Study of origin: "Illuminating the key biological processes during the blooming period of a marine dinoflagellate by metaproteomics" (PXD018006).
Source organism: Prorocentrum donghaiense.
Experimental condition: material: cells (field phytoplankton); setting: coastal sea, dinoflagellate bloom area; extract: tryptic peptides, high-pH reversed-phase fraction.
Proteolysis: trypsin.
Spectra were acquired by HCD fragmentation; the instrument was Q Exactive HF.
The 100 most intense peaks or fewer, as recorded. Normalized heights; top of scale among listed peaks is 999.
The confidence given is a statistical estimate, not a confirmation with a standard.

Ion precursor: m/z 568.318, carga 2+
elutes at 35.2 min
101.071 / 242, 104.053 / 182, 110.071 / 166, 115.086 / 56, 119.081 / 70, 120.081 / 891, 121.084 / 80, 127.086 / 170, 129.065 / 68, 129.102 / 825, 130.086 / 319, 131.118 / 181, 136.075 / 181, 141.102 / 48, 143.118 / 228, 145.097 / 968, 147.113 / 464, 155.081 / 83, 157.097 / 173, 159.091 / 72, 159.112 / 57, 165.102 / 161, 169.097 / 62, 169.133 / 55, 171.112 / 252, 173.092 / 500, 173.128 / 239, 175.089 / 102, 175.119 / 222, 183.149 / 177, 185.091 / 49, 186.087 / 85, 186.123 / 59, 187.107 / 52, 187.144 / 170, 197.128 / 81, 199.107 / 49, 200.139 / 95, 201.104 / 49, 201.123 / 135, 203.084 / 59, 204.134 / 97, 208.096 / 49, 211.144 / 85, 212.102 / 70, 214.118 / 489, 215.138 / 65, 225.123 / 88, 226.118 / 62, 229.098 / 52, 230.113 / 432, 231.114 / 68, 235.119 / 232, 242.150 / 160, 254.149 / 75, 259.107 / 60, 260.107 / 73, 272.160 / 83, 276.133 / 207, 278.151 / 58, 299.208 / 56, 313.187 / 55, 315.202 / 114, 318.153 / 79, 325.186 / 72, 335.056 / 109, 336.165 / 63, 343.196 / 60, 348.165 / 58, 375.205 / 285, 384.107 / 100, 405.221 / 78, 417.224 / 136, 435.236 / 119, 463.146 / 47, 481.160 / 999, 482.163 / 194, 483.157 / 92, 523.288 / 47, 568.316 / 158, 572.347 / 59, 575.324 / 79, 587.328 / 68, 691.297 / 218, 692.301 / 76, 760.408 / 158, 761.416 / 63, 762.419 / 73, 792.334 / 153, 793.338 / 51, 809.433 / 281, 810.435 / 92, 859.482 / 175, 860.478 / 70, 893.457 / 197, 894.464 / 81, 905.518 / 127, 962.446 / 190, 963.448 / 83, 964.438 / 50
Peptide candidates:
- (+43.01)-IGLPHTVPMK 85%
Calculated mass: 1134.6220 Da | Explained intensity: 25% | Bond coverage: 7 of 9 | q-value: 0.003 | Precursor neutral mass: 1134.621 Da | Order not shown by the fragments: P4-H5, T6-V7
Peak identities: 147.113 is y1, 278.151 is y2, 375.205 is y3, 575.324 is y5, 809.433 is y7, 405.221 is y7(2+), 157.097 is b1, 214.118 is b2, 130.086 is y1-NH3, 129.102 is a1, 186.123 is a2, 299.208 is a3, 568.316 is precursor(2+), 318.153 is PHT-H2O internal, 336.165 is PHT internal, 435.236 is PHTV internal, 104.053 is M immonium, 110.071 is H immonium, 810.435 is y7 isotope